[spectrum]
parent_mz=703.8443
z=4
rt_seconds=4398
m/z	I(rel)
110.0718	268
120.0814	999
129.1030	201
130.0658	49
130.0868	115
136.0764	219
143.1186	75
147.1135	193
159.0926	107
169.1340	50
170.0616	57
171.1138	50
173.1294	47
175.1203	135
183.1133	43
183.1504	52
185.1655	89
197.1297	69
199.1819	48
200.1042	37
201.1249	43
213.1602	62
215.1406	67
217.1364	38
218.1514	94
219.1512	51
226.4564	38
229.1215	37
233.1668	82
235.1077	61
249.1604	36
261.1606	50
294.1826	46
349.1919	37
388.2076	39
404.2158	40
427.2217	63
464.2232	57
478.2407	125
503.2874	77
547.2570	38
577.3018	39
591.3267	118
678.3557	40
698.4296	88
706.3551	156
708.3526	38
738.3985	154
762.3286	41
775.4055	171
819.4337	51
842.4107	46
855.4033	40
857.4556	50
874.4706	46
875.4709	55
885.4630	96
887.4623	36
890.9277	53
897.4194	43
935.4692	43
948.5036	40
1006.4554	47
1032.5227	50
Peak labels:
immonium H	110.0718
immonium F	120.0814
y1-H2O	129.1030
y1-NH3	130.0868
y1	147.1135
PV-CO internal	169.1340
PV internal	197.1297
a2	200.1042
y2-NH3	201.1249
TL internal	215.1406
y2	218.1514
LD internal	229.1215
IF-CO internal	233.1668
IF internal	261.1606
y3	349.1919
y7++	388.2076
PTLD internal	427.2217
y4	464.2232
b4	478.2407
y5	577.3018
b5	591.3267
y6	678.3557
b6	738.3985
y7	775.4055
y15++	842.4107
b7	885.4630
y16++	890.9277
b8	1032.5227
Ranked matches:
  [+42.0106]-GQLHIFFFPVM[+15.9949]AHGHM[+15.9949]IPTLDMAK: 0.90
Modified residues: acetylation on the N-terminus, oxidation on M11 and oxidation on M16; Chemical formula: C130H194N32O32S3; Share of listed intensity explained: 60%; Bonds covered: 13 of 23; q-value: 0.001; Observed mass: 2811.348 Da; Stretches of unproven order: G1-H4, V10-I17

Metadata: Proteins were proteolysed with trypsin. These are HCD spectra.